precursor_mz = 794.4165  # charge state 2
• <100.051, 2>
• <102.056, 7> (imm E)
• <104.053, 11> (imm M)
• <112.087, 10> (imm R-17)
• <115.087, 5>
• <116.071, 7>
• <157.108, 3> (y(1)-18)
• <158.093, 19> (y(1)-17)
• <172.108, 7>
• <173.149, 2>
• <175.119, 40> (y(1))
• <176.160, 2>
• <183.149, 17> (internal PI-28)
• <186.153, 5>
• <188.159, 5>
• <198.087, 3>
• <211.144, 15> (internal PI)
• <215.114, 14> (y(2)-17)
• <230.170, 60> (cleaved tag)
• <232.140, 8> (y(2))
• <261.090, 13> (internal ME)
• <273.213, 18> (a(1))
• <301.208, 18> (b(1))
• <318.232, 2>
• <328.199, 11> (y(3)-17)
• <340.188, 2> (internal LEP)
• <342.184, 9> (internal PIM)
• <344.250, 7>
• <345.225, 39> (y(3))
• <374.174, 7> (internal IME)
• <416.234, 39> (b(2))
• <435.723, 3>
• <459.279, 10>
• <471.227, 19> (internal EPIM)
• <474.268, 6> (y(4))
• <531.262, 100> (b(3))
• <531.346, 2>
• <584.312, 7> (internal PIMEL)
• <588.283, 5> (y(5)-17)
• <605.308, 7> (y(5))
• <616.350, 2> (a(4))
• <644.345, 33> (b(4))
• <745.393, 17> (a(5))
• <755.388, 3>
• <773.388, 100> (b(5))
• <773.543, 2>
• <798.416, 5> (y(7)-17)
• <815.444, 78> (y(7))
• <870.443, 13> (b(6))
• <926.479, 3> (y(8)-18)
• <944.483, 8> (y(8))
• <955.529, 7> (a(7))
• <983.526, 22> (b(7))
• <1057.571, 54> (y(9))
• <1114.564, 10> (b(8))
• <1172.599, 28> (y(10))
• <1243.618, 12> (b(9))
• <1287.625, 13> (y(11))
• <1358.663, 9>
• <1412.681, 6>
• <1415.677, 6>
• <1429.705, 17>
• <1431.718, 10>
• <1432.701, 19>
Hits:
  [TMT6plex]-ADDLEPIMELGR - 0.99
Modified residues: a TMT 6/10/11-plex tag on the N-terminus
Monoisotopic mass: 1586.8177 Da
Error: +0.5 ppm
Explained intensity: 87%
Cleavages seen: 11 of 11
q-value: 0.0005
Source protein: Dual specificity mitogen-activated protein kinase kinase 6 (MAP2K6, P52564)
Location: 50-61
Organism: Homo sapiens
Neutral mass: 1586.818 Da
Order not shown by the fragments: none

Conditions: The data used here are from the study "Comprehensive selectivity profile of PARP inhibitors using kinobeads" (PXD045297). The sample is from Homo sapiens. Sample conditions: material: lysate mix of HEK293, K-562, HepG2 cells and placenta; method: kinobeads pull-down, TMT labelled. Peptides were generated by digestion with trypsin.